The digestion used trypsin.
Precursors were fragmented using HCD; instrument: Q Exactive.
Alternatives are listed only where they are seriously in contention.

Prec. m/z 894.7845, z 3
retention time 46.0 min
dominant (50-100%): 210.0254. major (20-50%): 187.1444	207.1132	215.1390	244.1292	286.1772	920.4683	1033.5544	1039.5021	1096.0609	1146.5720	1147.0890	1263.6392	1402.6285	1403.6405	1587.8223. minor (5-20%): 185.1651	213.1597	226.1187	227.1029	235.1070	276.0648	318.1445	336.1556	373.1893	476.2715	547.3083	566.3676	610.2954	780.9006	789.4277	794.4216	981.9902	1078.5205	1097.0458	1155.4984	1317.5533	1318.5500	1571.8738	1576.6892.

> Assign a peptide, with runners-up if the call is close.
GVSFTIDC[Carbamidomethyl]SKPVDDKIMEIASLEK [secure, 99%]

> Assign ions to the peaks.
476.2715: y4+ | 547.3083: y5+ | 789.4277: y7+ | 920.4683: y8+ | 1033.5544: y9+ | 1587.8223: y14+ | 794.4216: y14++ | 981.9902: y17++ | 1039.5021: y18++ | 1096.0609: y19++ | 1146.5720: y20++ | 1263.6392: y22++ | 244.1292: b3+ | 226.1187: b3-H2O+ | 373.1893: b4-H2O+ | 187.1444: int(TI-CO) | 207.1132: int(SF-CO) | 215.1390: int(TI) | 235.1070: int(SF) | 276.0648: int(DC[Carbamidomethyl]) | 318.1445: int(SFT-H2O) | 336.1556: int(SFT)

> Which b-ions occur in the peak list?
b3.

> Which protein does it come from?
Large ribosomal subunit protein eL22z (RPL22B, Q9M9W1), residues 15 to 38; the same sequence is also encoded elsewhere (other genes: 2).

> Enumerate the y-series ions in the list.
y4, y5, y7, y8, y9, y14, y17, y18, y19, y20 and y22.

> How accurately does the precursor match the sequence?
Theory gives m/z 894.7837; the error is then +0.9 ppm.